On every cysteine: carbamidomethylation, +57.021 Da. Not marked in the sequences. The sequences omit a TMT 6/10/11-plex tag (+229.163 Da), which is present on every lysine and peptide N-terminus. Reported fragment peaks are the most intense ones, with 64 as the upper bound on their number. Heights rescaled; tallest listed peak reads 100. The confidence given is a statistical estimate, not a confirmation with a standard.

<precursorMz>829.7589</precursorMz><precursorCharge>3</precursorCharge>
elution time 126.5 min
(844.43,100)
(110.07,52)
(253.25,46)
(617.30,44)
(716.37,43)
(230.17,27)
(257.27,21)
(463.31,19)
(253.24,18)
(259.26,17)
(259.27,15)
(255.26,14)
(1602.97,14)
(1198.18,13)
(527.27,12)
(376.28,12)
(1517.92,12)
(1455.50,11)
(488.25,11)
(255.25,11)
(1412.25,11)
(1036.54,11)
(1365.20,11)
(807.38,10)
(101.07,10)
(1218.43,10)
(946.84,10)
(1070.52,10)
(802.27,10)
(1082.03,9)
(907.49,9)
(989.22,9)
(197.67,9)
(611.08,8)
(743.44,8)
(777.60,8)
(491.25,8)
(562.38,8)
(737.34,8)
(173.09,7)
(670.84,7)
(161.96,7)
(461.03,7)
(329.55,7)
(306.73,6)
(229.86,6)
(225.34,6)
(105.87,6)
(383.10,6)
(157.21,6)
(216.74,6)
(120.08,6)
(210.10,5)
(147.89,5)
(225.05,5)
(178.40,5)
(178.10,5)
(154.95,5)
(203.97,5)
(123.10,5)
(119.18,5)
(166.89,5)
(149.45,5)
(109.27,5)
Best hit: EEEVQHALQSAEEESVSK
Conf.: almost certain
Next best: none
Modifications: only the fixed ones; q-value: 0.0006; Protein: Myosin heavy chain (MGAL_10B062845, A0A8B6EPW8); Residues: 614-631; Taxon: Mytilus galloprovincialis; Order not fixed by the main ion series: E1-E2, A7-A11, E13-S15
Matched peaks: 101.07 is Q immonium | 110.07 is H immonium | 230.17 is intact tag | 376.28 is y1+ | 463.31 is y2+ | 488.25 is b2+ | 491.25 is b6++ | 562.38 is y3+ | 617.30 is b3+ | 716.37 is b4+ | 844.43 is b5+ | 907.49 is y6+ | 1036.54 is y7+

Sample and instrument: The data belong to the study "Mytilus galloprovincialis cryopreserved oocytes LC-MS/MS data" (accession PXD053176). organism=Mytilus galloprovincialis. Recorded for this sample: material: oocytes; multiplexed conditions: seawater control, DMSO 1.5 M, ethylene glycol 1.5 M, each cryoprotectant with flash freezing or monitored slow freezing; fraction: 2. The peptides come from proteins digested with trypsin. Spectrometer: LTQ Orbitrap Elite.